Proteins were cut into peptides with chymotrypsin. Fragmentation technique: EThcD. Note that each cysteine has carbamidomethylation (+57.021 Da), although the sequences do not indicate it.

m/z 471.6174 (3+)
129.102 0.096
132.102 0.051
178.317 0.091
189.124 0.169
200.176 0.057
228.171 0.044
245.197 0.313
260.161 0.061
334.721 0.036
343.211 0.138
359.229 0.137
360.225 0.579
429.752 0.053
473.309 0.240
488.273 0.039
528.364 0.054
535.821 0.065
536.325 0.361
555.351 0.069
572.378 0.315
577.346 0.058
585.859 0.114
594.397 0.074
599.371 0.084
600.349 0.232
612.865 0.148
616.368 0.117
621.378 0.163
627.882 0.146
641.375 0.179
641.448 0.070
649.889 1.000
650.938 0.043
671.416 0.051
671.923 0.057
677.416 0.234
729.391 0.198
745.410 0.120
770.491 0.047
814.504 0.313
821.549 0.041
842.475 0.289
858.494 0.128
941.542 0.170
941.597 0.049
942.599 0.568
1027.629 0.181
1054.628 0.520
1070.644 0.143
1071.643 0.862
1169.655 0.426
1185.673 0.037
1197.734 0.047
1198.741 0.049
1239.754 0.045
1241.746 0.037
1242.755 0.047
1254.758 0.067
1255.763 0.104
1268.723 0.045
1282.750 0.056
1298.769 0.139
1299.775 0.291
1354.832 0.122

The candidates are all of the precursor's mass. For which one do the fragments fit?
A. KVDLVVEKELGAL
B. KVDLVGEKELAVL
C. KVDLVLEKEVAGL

Candidate C: KVDLVLEKEVAGL.

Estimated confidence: high, 99%
Marked peaks: 132.102 = y_1 | 189.124 = y_2 | 260.161 = y_3 | 359.229 = y_4 | 488.273 = y_5 | 616.368 = y_6 | 745.410 = y_7 | 858.494 = y_8 | 429.752 = y_8++ | 1070.644 = y_10 | 535.821 = y_10++ | 1185.673 = y_11 | 343.211 = z_4 | 600.349 = z_6 | 729.391 = z_7 | 842.475 = z_8 | 941.542 = z_9 | 1169.655 = z_11 | 1268.723 = z_12 | 228.171 = b_2 | 555.351 = b_5 | 334.721 = b_6++ | 577.346 = b_10++ | 612.865 = b_11++ | 641.375 = b_12++ | 245.197 = c_2 | 360.225 = c_3 | 473.309 = c_4 | 572.378 = c_5 | 814.504 = c_7 | 942.599 = c_8 | 1071.643 = c_9 | 536.325 = c_9++ | 585.859 = c_10++ | 1241.746 = c_11 | 621.378 = c_11++ | 1298.769 = c_12 | 649.889 = c_12++ | 941.597 = c_8-H | 200.176 = a_2 | 1242.755 = c_11 iso1